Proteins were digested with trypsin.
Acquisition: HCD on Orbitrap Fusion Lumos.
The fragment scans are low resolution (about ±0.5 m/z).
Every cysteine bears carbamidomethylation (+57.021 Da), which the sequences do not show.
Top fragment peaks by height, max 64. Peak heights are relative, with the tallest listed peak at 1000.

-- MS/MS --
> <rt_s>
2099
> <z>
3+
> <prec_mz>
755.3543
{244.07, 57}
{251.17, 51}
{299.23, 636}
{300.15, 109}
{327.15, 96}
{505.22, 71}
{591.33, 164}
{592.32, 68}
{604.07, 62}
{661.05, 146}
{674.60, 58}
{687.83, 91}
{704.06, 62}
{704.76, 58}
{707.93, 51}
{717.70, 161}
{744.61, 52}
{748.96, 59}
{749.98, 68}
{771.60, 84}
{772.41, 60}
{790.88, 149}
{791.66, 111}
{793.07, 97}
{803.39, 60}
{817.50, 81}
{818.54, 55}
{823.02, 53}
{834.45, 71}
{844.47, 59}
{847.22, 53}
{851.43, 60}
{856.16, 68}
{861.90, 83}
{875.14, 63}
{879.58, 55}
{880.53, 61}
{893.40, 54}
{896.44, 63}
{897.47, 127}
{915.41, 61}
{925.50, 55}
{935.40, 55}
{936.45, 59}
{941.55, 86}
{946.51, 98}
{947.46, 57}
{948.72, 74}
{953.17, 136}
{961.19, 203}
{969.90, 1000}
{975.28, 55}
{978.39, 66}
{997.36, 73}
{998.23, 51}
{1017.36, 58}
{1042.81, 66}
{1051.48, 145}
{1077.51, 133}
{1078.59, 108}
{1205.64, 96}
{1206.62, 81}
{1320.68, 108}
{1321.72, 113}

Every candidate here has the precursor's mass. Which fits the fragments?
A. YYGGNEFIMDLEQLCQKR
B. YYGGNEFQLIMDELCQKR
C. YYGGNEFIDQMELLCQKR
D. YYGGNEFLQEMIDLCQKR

Candidate C: YYGGNEFIDQMELLCQKR. The matched b and y ions number 10 for A, 8 for B, 13 for C and 9 for D.

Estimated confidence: 99%
What each peak is: 299.23 (a2), 327.15 (b2), 591.33 (y4), 592.32 (y4+i), 661.05 (y10²⁺), 717.70 (y11²⁺), 790.88 (y12²⁺), 803.39 (a7), 817.50 (y6), 818.54 (y6+i), 946.51 (y7), 947.46 (y7+i), 969.90 (y16²⁺), 1051.48 (y17²⁺), 1077.51 (y8), 1078.59 (y8+i), 1205.64 (y9), 1206.62 (y9+i), 1320.68 (y10)